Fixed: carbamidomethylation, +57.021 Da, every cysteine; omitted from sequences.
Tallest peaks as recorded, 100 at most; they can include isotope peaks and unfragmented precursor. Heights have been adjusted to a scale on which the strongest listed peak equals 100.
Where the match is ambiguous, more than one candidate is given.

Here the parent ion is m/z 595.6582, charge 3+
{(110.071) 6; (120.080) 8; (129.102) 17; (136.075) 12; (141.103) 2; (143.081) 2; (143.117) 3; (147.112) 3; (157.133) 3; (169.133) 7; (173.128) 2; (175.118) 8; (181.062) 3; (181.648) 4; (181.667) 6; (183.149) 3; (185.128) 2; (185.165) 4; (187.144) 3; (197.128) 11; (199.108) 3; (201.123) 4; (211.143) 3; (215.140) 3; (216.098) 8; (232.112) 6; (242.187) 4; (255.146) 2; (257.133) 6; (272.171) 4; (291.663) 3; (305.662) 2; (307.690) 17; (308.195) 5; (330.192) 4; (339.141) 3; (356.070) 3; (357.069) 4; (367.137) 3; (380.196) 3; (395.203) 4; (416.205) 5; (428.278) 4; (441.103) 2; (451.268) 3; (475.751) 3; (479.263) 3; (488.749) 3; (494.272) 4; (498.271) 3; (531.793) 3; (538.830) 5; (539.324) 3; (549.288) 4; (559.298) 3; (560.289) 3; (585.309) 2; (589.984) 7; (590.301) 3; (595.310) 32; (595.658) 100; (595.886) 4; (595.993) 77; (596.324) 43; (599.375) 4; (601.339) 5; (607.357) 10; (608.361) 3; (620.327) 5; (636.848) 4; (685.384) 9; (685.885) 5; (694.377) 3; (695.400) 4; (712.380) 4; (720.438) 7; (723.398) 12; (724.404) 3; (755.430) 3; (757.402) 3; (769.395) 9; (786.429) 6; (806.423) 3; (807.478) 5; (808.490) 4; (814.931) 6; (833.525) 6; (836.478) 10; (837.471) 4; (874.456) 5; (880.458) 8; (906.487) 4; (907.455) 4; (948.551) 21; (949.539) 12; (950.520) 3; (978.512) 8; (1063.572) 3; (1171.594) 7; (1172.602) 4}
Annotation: 175.118 y1 +R, 272.171 y2 +P, 428.278 y3 +R, 307.690 y5++ +VS, 786.429 y7 +GD, 531.793 y9++ +LY, 636.848 y11++ +PI, 685.384 y12++ +P, 416.205 b3 +CVR, 257.133 b4++ +P, 305.662 b5++ +P, 723.398 b6 +I, 836.478 b7 +L, 1171.594 b10 +YGD, 757.402 b13++ +VSR, 255.146 y2-NH3, 498.271 y4-NH3, 712.380 y6-NH3, 769.395 y7-NH3, 232.112 a2, 695.400 a6, 808.490 a7, 589.984 precursor-NH3+++, 595.658 precursor+++, 308.195 internal PPI, 136.075 imm. Y, 595.993 precursor+++ isotope, 596.324 precursor+++ 2nd isotope, 685.885 y12++ isotope, 724.404 b6 isotope, 1172.602 b10 isotope
Likeliest peptide: CVRPPILYGDVSRPR
Match probability: 0.99
Competing matches: n/a
PTMs: only the fixed ones | Molecular formula: C78H129N25O21S | Monoisotopic mass: 1783.9516 Da | Precursor error: +0.7 ppm | Explained intensity: 53% | Protein match: 5-methyltetrahydropteroyltriglutamate--homocysteine methyltransferase (metE, P9WK07) | Position in protein: 522-536 | Protein's organism: Mycobacterium tuberculosis | Stretches of unproven order: C1-R3, G9-D10, V11-S12

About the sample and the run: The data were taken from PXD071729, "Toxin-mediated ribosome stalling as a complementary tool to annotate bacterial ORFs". Material from Mycobacterium tuberculosis H37Rv was analysed. The sample was digested using trypsin. The instrument in this experiment was Orbitrap Eclipse.